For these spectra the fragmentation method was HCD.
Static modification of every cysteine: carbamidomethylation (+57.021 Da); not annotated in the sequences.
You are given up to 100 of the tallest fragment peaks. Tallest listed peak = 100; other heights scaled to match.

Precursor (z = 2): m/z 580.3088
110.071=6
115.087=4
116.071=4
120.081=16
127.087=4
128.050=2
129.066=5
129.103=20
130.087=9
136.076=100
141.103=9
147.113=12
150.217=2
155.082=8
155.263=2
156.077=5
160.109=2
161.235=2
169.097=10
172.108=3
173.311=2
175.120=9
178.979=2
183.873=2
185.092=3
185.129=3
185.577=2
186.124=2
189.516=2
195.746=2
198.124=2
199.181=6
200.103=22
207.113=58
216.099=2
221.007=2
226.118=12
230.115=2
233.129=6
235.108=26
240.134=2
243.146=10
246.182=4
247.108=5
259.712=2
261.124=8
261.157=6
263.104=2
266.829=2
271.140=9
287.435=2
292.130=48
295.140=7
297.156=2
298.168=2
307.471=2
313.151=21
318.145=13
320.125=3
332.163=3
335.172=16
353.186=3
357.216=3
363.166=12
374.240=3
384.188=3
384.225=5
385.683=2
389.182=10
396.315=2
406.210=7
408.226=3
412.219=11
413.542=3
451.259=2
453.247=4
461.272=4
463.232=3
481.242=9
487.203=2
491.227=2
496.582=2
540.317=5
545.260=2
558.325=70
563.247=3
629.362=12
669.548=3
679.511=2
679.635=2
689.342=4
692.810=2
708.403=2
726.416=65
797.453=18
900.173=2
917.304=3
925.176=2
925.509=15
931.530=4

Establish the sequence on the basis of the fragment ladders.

Precursor: m/z 580.3088; charge: 2+; neutral mass: 1158.603 Da.

y ions, from the C-terminus, starting at water plus a proton (19.018):
y1 147.113: +128.095 = K
y2 246.182: +99.069 = V
y3 374.240: +128.058 = Q
y4 461.272: +87.032 = S
y5 558.325: +97.053 = P
y6 629.362: +71.037 = A
y7 726.416: +97.054 = P
y8 797.453: +71.037 = A
y? 925.509: +128.056 = a gap (could be Q, or A + G, in either order)
Whole peptide (MH+) minus the last y ion: 234.10 = a gap (could be A + Y, or F + S, or H + P, in either order)

The b ladder begins at 1.007 (a proton) and is read from the N-terminus:
b2 235.108: +234.101 = a gap (could be A + Y, or F + S, or H + P, in either order)
b3 292.130: +57.022 = G
b4 363.166: +71.036 = A

These steps get as far as [234.101 Da]GAAPAPSQVK, leaving the gaps open.

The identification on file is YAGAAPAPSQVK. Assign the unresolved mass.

- YA: calculated 234.100, observed 234.101
The whole peptide comes to 1158.603 Da, against 1158.603 measured.

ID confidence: confident
Fragment ions:
imm(Y)	136.076
y5	558.325
y7	726.416
a2	207.113
b3	292.130
b2	235.108
int. AGA	200.103
int. PSQ	313.151
y1-H2O	129.103
y8	797.453
a4	335.172
y10	925.509
b4	363.166
y6	629.362
y1	147.113
int. PSQV	412.219
int. AP	169.097
int. AP-CO	141.103
int. AGAA	271.140
y1-NH3	130.087
int. PAPSQ	481.242
int. PSQ-H2O	295.140
int. AG	129.066
y5-H2O	540.317
y2	246.182
y4	461.272
y3-NH3	357.216
int. PS	185.092
int. APSQ	384.188
y3	374.240
int. AAP	240.134
int. GAAP	297.156
y7-H2O	708.403
int. SQ	216.099